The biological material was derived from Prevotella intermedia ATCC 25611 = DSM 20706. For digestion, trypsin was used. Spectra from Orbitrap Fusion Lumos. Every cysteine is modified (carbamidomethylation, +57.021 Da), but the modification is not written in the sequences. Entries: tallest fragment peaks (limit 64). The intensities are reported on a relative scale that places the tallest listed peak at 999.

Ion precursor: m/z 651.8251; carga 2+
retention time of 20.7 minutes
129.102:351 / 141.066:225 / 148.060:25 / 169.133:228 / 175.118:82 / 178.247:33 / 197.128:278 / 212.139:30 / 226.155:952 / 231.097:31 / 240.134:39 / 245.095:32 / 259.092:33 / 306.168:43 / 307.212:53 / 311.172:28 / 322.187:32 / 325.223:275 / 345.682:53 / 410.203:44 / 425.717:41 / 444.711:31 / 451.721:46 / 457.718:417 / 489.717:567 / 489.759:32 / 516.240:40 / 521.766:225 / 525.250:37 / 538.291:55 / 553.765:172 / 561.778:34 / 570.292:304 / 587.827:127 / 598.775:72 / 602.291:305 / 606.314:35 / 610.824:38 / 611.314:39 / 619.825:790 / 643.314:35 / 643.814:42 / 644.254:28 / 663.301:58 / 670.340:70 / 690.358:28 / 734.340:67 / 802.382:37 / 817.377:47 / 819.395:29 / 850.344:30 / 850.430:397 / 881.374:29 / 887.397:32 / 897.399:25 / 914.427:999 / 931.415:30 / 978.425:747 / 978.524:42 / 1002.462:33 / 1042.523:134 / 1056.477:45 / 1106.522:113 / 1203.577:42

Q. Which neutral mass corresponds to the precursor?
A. 1301.636 Da, calculated as (m/z − 1.00728) × 2.

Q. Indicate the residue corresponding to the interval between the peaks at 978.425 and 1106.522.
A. Gap of 128.097 observed, consistent with residue mass 128.095 for lysine (K).

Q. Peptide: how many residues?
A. 11 residues in total.

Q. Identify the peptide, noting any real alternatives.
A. VPKPM[+15.9949]AGM[+15.9949]HFR - firm

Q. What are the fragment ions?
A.
169.133  a2
175.118  y1
197.128  b2
307.212  b3-H2O
322.187  y2
325.223  b3
457.718  y8-CH4SO 2+
489.717  y8 2+
521.766  y9-CH4SO 2+
553.765  y9 2+
570.292  y10-CH4SO 2+
602.291  y10 2+
619.825  p-CH4SO 2+
643.314  p-NH3 2+
643.814  p-NH3 2+ M+1
663.301  y5
670.340  y6-CH4SO
734.340  y6
817.377  y7-CH4SO
881.374  y7
914.427  y8-CH4SO
978.425  y8
1042.523  y9-CH4SO
1106.522  y9
1203.577  y10

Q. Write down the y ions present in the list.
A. y1, y2, y5, y6, y7, y8, y9 and y10.

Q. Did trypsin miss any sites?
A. There are none.